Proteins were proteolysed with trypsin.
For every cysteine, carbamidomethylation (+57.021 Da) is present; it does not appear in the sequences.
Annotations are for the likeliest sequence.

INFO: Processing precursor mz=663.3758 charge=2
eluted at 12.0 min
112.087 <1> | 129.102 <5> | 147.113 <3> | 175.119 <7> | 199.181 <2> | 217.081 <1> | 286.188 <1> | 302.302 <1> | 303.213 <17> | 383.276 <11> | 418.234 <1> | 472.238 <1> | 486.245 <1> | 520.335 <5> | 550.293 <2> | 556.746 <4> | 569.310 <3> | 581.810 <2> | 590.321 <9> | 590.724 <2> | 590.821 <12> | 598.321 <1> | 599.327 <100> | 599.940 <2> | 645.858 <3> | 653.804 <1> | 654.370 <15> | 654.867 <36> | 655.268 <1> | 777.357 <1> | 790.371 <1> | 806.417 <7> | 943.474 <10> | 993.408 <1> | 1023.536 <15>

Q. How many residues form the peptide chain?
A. 10 amino acid residues.

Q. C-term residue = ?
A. Residue: lysine (K).

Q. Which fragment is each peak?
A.
ion	m/z
y1	147.113
y2	303.213
y6	806.417
y7	943.474
y7^2+	472.238
y8^2+	550.293
b3	383.276
b4	520.335
b8	1023.536
b9^2+	590.321
y1-H2O	129.102
y2-NH3	286.188
y9-NH3^2+	598.321
b9-NH3^2+	581.810
a2	199.181
precursor-H2O^2+	654.370
precursor-NH3^2+	654.867
R-NH3 immonium	112.087
b9^2+ 13C	590.821

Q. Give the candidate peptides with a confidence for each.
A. IIRHPQYDRK, 99%

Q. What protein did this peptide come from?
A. Serine protease 1 (PRSS1, P07477, Homo sapiens), residues 93 to 102.